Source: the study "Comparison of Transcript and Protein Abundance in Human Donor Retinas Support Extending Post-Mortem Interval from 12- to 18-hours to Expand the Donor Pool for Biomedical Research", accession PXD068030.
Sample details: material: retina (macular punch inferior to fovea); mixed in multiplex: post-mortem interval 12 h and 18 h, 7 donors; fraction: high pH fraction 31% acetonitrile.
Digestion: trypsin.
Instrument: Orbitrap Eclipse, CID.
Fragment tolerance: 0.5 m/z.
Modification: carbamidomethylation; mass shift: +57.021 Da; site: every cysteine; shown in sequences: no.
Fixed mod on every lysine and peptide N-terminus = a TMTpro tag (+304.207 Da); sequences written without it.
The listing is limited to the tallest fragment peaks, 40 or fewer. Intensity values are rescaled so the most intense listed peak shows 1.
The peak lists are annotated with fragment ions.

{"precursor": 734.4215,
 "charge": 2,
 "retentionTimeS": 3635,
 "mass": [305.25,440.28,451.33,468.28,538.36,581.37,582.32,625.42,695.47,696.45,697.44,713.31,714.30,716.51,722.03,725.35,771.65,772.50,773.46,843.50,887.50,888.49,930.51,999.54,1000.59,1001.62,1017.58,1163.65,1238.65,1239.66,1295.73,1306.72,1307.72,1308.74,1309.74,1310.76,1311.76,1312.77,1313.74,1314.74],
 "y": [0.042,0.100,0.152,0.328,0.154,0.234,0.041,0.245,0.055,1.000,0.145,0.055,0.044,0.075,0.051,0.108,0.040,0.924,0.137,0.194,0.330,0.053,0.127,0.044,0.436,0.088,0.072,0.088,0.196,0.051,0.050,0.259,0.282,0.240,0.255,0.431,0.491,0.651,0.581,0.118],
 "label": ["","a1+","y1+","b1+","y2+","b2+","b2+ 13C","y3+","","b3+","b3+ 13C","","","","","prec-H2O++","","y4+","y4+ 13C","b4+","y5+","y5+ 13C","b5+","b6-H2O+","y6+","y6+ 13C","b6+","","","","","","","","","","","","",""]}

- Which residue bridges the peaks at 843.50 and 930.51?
  Difference 87.01, in line with serine (S) (residue mass 87.03).

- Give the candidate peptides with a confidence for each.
  YLDFSSK
Assignment confidence: 0.99
Not ruled out: none found

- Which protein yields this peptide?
  Peripherin-2 (PRPH2, P23942), residues 184 to 190.

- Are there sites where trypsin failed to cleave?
  No missed sites.